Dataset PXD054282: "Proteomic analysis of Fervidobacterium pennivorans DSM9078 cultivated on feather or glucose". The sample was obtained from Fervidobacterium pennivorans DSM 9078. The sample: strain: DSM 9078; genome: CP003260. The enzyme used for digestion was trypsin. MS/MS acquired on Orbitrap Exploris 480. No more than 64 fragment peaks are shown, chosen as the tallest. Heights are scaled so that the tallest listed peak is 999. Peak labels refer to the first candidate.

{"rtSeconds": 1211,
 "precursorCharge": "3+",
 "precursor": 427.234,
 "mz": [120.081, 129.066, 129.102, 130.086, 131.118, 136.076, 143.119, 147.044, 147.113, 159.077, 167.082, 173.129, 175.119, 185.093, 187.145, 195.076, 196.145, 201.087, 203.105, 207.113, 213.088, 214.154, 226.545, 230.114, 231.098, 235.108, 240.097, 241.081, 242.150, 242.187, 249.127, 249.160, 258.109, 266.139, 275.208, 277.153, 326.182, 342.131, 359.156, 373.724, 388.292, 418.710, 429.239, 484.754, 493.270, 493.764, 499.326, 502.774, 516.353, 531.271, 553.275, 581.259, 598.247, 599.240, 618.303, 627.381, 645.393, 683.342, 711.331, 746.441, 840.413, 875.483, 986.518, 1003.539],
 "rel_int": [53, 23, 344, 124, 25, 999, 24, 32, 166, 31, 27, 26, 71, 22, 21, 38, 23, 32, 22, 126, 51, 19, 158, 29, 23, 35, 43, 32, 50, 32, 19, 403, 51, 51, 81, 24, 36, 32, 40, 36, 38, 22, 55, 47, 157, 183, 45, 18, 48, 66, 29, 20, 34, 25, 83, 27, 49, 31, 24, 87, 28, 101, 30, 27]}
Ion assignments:
| m/z | ion |
|---|---|
| 147.113 | y1 +K |
| 275.208 | y2 +K |
| 388.292 | y3 +L |
| 516.353 | y4 +Q |
| 645.393 | y5 +E |
| 746.441 | y6 +T |
| 373.724 | y6^2 |
| 875.483 | y7 +E |
| 1003.539 | y8 +Q |
| 277.153 | b2 +YI |
| 129.102 | y1-H2O |
| 130.086 | y1-NH3 |
| 499.326 | y4-NH3 |
| 627.381 | y5-H2O |
| 429.239 | y7-H2O^2 |
| 986.518 | y8-NH3 |
| 493.270 | y8-H2O^2 |
| 493.764 | y8-NH3^2 |
| 249.160 | a2 |
| 213.088 | internal ET-H2O |
| 214.154 | internal IQ-CO |
| 230.114 | internal QE-CO |
| 231.098 | internal ET |
| 240.097 | internal QE-H2O |
| 242.150 | internal IQ |
| 242.187 | internal LK |
| 258.109 | internal QE |
| 359.156 | internal QET |
| 136.076 | imm(Y) |
Peptide call: YIQETEQLKK 0.99
Theoretical neutral mass: 1278.6820 Da; Share of listed intensity explained: 71%; Backbone bonds with an ion: 8 of 9; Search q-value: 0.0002; Protein match: ABC-type maltose transport systems, permease component (Ferpe_0982, H9UC49); Order not fixed by the main ion series: Y1-I2